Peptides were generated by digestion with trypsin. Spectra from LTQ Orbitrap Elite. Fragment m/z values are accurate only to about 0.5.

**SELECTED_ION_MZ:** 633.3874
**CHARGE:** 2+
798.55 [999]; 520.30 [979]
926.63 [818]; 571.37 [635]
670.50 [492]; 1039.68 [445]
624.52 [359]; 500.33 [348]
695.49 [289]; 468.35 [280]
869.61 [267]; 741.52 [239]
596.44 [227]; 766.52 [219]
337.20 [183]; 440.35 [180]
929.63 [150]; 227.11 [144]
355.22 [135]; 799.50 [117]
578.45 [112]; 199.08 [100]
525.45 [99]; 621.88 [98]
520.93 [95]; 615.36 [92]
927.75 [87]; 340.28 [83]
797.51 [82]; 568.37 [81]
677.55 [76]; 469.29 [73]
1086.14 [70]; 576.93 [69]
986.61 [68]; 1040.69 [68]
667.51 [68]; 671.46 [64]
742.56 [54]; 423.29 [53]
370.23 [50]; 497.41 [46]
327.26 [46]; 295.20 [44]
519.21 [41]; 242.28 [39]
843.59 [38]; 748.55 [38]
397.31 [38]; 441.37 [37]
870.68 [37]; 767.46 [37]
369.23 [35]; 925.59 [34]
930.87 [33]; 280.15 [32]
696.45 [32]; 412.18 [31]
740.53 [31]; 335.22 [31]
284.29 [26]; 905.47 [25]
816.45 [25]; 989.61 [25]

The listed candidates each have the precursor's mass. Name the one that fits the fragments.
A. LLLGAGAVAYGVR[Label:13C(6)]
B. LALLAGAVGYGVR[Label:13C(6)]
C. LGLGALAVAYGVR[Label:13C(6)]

A, which is LLLGAGAVAYGVR[Label:13C(6)]. Count the b and y ions that match: 23 for A, 7 for B and 17 for C.

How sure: 0.99
Peak annotations: {"227.11": "b2", "280.15": "y2", "337.20": "y3", "340.28": "b3", "397.31": "b4", "440.35": "a5", "468.35": "b5", "469.29": "b5 iso1", "497.41": "a6", "500.33": "y4", "520.30": "y11++", "525.45": "b6", "571.37": "y5", "576.93": "y12++", "578.45": "b7-H2O", "596.44": "b7", "624.52": "p-H2O++", "667.51": "a8", "670.50": "y6", "671.46": "y6 iso1", "677.55": "b8-H2O", "695.49": "b8", "696.45": "b8 iso1", "741.52": "y7", "742.56": "y7 iso1", "748.55": "b9-H2O", "766.52": "b9", "767.46": "b9 iso1", "798.55": "y8", "799.50": "y8 iso1", "869.61": "y9", "870.68": "y9 iso1", "926.63": "y10", "927.75": "y10 iso1", "929.63": "b10", "986.61": "b11", "1039.68": "y11", "1040.69": "y11 iso1"}